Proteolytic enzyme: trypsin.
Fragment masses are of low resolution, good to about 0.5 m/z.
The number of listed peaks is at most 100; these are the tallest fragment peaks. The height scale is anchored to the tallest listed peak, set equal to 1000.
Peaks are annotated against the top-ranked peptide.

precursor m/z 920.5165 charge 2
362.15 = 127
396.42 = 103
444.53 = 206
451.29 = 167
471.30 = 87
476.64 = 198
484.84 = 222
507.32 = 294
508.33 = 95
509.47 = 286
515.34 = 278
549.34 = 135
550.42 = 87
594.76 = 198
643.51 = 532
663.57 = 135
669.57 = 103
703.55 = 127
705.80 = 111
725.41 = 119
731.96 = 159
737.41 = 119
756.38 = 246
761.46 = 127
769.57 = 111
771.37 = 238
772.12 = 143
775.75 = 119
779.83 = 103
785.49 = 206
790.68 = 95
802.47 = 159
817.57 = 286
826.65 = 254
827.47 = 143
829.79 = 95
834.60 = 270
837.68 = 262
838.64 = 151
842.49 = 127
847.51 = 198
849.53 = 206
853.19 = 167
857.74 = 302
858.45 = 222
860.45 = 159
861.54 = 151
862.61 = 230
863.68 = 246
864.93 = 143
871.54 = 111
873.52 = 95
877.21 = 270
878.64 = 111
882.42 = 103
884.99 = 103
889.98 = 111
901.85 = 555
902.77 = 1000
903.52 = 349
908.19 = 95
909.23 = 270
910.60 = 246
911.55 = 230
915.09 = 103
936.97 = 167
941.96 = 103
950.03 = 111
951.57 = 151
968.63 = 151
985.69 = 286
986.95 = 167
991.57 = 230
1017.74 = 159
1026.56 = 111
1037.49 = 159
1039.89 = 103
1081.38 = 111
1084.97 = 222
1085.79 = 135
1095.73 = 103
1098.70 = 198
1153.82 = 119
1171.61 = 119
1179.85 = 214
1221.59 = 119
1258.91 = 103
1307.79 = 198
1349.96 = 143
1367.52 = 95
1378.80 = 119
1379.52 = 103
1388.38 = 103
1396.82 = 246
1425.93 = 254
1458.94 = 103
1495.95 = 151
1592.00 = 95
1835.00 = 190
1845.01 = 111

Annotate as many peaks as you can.
444.53 -> y4; 515.34 -> y5 +A; 857.74 -> y9; 985.69 -> y10 +Q; 1425.93 -> y15; 834.60 -> y17++ +IE; 1396.82 -> b15; 1495.95 -> b16 +V; 968.63 -> y10-NH3; 1307.79 -> b14-H2O; 1378.80 -> b15-H2O; 1592.00 -> b17-NH3; 643.51 -> y7 or b7; 756.38 -> b8 or y8; 1179.85 -> y12-H2O or b12-H2O

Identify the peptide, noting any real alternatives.
ATIEGGNIVQTLGAAVLGR, probability 0.99

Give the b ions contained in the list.
b15 and b16.

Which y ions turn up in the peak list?
y4, y5, y9, y10, y15 and y17.